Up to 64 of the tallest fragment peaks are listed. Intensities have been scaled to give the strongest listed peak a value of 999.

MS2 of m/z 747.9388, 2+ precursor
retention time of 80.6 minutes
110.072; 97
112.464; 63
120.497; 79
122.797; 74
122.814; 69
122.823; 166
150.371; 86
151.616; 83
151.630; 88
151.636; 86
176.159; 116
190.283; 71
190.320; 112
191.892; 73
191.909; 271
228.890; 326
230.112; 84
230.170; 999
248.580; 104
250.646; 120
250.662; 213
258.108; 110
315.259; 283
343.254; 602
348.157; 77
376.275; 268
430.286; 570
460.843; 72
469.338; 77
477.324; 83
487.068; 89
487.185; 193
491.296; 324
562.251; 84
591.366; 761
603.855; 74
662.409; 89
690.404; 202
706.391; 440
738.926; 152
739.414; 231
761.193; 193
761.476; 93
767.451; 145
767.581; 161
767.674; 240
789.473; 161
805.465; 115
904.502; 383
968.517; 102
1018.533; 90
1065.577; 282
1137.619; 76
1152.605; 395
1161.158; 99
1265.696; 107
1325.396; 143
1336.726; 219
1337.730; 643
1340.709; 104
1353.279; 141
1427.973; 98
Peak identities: 230.170 is intact tag | 315.259 is a_1 | 343.254 is b_1 | 348.157 is int(SPY) | 376.275 is y_1 | 430.286 is b_2 | 477.324 is y_2 | 591.366 is y_3 | 662.409 is a_4 | 690.404 is b_4 | 706.391 is y_4 | 738.926 is parent-H2O^2 | 739.414 is parent-NH3^2 | 761.476 is a_5 | 789.473 is b_5 | 805.465 is y_5 | 904.502 is b_6 | 968.517 is y_6 | 1018.533 is b_7 | 1065.577 is y_7 | 1152.605 is y_8
Potential peptides:
* [+229.1629]-ISPYVN[+0.9840]NTK[+229.1629]: 90%
Elemental formula: C62[13C]8H113N13[15N]2O20
Theoretical neutral mass: 1493.8495 Da
Precursor mass error: +9.0 ppm
Explained intensity: 52%
Cleavages seen: 8 of 8
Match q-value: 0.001
Neutral mass: 1493.863 Da
Order not shown by the fragments: none

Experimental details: Derived from Lacticaseibacillus rhamnosus. Recorded for this sample: strain: BS-Pro-8 (KCTC 15876BP); material: bacterial vesicles (extracellular vesicles and cell-derived vesicles, pooled); method: TMT 6-plex, nano-LC C18, Orbitrap Exploris 480; tmt channels: extracellular vesicles and cell-derived vesicles. Proteins were subjected to digestion with trypsin. Precursors were fragmented using HCD.